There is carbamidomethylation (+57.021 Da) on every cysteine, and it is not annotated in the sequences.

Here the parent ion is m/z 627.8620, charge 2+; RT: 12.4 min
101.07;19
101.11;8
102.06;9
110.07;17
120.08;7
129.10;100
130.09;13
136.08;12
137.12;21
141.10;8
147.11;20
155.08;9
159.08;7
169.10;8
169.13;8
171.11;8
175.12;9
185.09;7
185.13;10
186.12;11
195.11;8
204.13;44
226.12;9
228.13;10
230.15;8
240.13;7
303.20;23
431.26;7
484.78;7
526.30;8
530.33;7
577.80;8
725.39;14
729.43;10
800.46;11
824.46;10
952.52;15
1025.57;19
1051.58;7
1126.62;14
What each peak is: 129.10 (y1-H2O) | 204.13 (y2) | 303.20 (y3) | 147.11 (y1) | 1025.57 (y11) | 101.07 (immonium Q) | 952.52 (b10) | 1126.62 (y12) | 725.39 (b8) | 130.09 (y1-NH3) | 800.46 (y8) | 186.12 (y2-H2O) | 228.13 (internal-QV) | 729.43 (y7) | 824.46 (b9) | 226.12 (internal-GPA) | 155.08 (internal-GP) | 169.10 (internal-PA) | 141.10 (internal-PA-CO) | 526.30 (b6) | 101.11 (a1) | 230.15 (b2) | 530.33 (y5) | 431.26 (y4) | 159.08 (internal-TG) | 240.13 (internal-PAA) | 484.78 (y10^2+) | 1051.58 (b11)
Rank 1: KTGPAAAQVQVGK (confident)
Mods: none
Elemental formula: C54H95N17O17
Precursor error: +0.2 ppm
Bonds covered: 10 of 12
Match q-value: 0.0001
Source protein: Treacle protein (TCOF1, Q13428)
Precursor neutral mass: 1253.709 Da
Order not shown by the fragments: P4-A5, A7-Q8

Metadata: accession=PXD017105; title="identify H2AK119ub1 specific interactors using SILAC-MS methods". The analysed material came from Homo sapiens. Sample conditions: strain: HEK293T; material: nuclear extract pull-down; extract: mononucleosome pull-down, in-gel digest; bait: H2AK119ub1 mononucleosome and unmodified H2A mononucleosome mixed. The proteins underwent trypsin digestion. Acquisition details: instrument Q Exactive, fragmentation HCD.